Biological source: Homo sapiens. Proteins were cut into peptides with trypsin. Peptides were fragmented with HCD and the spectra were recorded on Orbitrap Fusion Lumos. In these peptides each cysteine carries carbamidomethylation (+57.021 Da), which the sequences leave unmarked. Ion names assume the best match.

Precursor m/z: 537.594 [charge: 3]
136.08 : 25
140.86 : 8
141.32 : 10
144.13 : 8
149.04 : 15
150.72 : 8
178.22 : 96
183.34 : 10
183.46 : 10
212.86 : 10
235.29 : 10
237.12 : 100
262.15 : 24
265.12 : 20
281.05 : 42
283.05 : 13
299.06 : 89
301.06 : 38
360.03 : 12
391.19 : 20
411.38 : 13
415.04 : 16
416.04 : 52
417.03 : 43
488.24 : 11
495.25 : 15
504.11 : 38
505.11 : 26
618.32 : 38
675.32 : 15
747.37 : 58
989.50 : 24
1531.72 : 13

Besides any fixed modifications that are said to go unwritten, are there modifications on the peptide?
Yes (a diglycine remnant of ubiquitin on K6).

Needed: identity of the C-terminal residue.
R, that is, arginine.

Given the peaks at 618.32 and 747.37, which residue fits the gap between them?
Peak-to-peak difference 129.05; matches glutamate (E), residue mass 129.04.

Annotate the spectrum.
136.08 = Y immonium, 237.12 = a2, 262.15 = y2, 265.12 = b2, 391.19 = y3, 495.25 = y7++, 618.32 = y5, 675.32 = b10++, 747.37 = y6, 989.50 = y7

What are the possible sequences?
TYEDIK[+114.0429]ENLESR
Confidence in the match: 0.99

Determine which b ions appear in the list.
b2 and b10.